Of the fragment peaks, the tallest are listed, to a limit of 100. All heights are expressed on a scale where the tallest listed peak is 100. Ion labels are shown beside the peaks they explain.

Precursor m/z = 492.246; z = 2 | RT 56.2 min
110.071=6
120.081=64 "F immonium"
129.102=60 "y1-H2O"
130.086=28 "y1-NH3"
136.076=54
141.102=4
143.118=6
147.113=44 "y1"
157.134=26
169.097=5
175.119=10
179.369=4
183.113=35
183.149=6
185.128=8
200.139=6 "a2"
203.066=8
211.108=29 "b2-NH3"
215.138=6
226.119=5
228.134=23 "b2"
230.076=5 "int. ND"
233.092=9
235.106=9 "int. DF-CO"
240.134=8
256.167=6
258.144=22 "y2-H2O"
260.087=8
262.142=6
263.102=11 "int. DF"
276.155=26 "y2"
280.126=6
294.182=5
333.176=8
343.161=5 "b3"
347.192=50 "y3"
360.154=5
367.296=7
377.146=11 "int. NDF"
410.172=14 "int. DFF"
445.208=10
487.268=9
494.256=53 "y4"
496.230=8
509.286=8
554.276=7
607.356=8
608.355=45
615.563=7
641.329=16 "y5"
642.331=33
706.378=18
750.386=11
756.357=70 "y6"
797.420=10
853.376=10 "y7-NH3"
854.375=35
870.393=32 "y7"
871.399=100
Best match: LNDFFAEK
Certainty: 99%
Mods: none
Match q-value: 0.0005
Protein match: Dynein, axonemal, heavy chain 3, isoform D (Dnah3, Q9VZ77)
Measured neutral mass: 982.477 Da

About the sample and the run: The sample is from Drosophila melanogaster. Conditions of this sample: strain: w1118; material: sperm from seminal vesicles; time: 7 days old; medium: cornmeal medium. Proteins were subjected to digestion with trypsin. Recorded on Q Exactive.